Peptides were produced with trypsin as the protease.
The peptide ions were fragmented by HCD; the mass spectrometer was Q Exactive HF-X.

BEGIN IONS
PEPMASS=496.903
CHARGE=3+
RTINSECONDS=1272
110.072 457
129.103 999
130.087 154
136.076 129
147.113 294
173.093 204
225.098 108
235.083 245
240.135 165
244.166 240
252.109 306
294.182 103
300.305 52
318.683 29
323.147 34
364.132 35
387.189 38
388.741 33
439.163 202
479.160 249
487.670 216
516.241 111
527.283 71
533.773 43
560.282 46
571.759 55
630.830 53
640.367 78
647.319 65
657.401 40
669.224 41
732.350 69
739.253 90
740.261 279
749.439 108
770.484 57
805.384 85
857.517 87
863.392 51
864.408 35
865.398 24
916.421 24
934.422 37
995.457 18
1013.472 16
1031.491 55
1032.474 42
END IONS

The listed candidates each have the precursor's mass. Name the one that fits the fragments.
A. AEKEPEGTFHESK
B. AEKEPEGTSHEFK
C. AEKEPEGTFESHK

Answer: B

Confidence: near certain
Interpreted peaks: {"immonium H": 110.072, "y1-H2O+": 129.103, "y1-NH3+": 130.087, "y1+": 147.113, "a2+": 173.093, "y2+": 294.182, "int. EKE": 387.189, "y9++": 516.241, "y4+": 560.282, "y10-H2O++": 571.759, "y5+": 647.319, "y7+": 805.384, "y8-H2O+": 916.421, "y8+": 934.422, "y9-H2O+": 1013.472, "y9+": 1031.491}